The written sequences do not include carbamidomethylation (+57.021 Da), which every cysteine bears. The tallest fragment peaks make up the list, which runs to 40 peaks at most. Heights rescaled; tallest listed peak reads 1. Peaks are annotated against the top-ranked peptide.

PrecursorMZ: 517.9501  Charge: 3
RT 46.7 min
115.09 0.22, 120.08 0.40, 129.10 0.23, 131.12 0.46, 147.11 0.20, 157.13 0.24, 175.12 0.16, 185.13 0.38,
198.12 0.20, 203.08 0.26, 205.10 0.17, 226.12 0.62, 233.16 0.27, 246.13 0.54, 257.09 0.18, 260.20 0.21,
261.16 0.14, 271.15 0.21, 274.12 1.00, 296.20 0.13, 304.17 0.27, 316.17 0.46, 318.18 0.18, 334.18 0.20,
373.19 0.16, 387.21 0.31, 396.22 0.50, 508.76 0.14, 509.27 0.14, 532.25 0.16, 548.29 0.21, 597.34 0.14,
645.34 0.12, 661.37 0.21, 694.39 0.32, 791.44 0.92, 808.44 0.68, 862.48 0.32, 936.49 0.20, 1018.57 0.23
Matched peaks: y1 = 147.11, y2 = 260.20, y5 = 597.34, y6 = 694.39, y7 = 791.44, y7^2 = 396.22, y8 = 862.48, y10 = 1018.57, b2 = 274.12, b3 = 387.21, y1-18 = 129.10, a2 = 246.13, internal-FG = 205.10, internal-IF-28 = 233.16, internal-IF = 261.16, internal-FGV = 304.17, internal-IFG = 318.18, internal-PPHAE = 532.25, internal-PHAEI = 548.29, internal-PPHAEI = 645.34, imm. F = 120.08
Match: LCIFGVAPPHAEIK
Match confidence: 0.99
Lower-ranked matches: nothing close
Modifications: only the fixed ones | Molecular formula: C72H114N18O18S | Mass error: +0.4 ppm | Cleavages seen: 9 of 13 | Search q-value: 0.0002 | Protein: Enoyl reductase (ER) domain-containing protein (PSYICH_LOCUS8533, A0A9P0CY39) | Species: Psylliodes chrysocephalus | Precursor neutral mass: 1550.828 Da | Order not shown by the fragments: L1-C2, G5-V6, H10-E12

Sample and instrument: Sample origin: Psylliodes chrysocephalus. Recorded for this sample: material: whole body, adult females (pool of 4). Peptides were produced with trypsin as the protease. Instrument: Q Exactive (fragmentation by HCD).